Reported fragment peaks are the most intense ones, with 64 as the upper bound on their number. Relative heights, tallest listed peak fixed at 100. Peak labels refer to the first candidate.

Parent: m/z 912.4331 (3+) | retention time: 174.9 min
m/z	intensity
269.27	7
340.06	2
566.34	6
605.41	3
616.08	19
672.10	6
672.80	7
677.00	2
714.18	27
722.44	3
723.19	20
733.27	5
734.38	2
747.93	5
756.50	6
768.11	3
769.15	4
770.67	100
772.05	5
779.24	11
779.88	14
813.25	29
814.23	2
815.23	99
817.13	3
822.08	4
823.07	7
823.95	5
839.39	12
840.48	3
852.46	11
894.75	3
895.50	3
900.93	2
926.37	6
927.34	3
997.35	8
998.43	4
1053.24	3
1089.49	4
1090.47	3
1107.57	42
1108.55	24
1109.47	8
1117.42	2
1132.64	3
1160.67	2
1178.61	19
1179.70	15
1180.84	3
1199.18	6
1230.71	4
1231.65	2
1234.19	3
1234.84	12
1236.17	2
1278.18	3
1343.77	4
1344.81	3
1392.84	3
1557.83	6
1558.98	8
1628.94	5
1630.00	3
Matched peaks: 269.27 y2, 340.06 y3, 1107.57 y9, 1178.61 y10, 1392.84 y12, 1230.71 b9, 616.08 b9(2+), 1343.77 b10, 723.19 b11(2+), 1557.83 b12, 779.88 b12(2+), 1628.94 b13, 815.23 b13(2+), 1117.42 b18(2+), 1234.19 b20(2+), 1089.49 y9-18, 714.18 b11-18(2+), 770.67 b12-18(2+), 1090.47 y9-18 isotope, 1108.55 y9 isotope, 1179.70 y10 isotope, 1231.65 b9 isotope, 1344.81 b10 isotope, 1630.00 b13 isotope
Leading candidate: [+229.1629]-TLC[+57.0215]EPGDEVITLAPC[+57.0215]FAEYASY (high, 90%)
Chemical formula: C119[13C]4H184N25[15N]O40S2 | Calculated mass: 2734.2709 Da | Precursor error: +2.4 ppm | Explained intensity: 66% | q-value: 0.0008 | Protein match: Aspartate aminotransferase (PAPYR_10342, A0ABQ8U9X9) | Position in protein: 119-140 | Taxon: Paratrimastix pyriformis | Peptide ends: one end was not made by the enzyme | Residues whose order the peaks leave open: T1-V9, P14-E18, S21-Y22

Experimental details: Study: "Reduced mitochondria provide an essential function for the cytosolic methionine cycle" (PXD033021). Taxonomy: Paratrimastix pyriformis. Digestion: trypsin. MS/MS on Orbitrap Fusion, fragmentation by CID. Low-resolution MS/MS; allow 0.5 m/z on fragment masses.